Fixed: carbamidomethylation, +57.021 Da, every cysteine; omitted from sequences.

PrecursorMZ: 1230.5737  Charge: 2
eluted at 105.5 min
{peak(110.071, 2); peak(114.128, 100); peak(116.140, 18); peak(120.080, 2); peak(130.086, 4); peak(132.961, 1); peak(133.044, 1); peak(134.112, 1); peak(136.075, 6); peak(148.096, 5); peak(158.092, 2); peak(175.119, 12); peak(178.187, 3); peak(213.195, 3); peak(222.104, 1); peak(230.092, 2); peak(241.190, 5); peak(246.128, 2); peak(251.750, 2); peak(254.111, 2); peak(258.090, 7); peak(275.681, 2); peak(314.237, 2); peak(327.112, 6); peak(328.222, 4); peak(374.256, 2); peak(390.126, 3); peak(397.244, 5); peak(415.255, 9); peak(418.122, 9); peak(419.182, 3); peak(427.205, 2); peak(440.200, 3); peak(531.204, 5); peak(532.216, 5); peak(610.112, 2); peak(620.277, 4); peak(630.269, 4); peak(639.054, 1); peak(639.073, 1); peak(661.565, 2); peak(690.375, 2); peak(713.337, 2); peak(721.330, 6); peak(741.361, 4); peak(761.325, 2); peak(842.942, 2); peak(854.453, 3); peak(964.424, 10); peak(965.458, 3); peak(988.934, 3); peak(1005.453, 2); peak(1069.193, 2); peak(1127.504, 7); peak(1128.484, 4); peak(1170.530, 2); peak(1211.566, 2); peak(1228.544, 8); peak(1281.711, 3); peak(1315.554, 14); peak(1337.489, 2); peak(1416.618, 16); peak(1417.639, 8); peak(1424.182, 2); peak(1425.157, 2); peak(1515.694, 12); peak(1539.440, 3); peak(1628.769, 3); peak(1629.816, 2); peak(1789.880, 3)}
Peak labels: 175.12: y1; 620.28: y5; 721.33: y6; 964.42: y8; 1127.50: y9; 1228.54: y10; 1315.55: y11; 1416.62: y12; 1515.69: y13; 1628.77: y14; 241.19: b2; 328.22: b3; 415.26: b4; 158.09: y1-NH3; 532.22: y4-NH3; 397.24: b4-H2O; 114.13: a1; 213.20: a2; 258.09: PC internal; 418.12: PCC internal; 531.20: PCCI internal; 630.27: PCCIV internal; 133.04: imm(C(cam)); 136.08: imm(Y)
Top candidate: [+28.0313]-LVSSPCCIVTSTYGWTANMER
Conf.: 0.90
Mods: dimethylation on the N-terminus | Calculated mass: 2459.1283 Da | Bonds covered: 13 of 20 | Species: Mus musculus | Measured neutral mass: 2459.133 Da

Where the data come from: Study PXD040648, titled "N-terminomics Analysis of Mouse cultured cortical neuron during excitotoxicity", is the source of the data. The sample was prepared from Mus musculus. Sample conditions: strain: C57BL/6; material: primary cortical neurons (embryonic, 7 days in vitro); medium: neurobasal medium with B27; extract: N-terminal peptide enrichment (TAILS); fraction: fraction 2. The protein sample was treated with trypsin for digestion. Acquired on LTQ Orbitrap with HCD.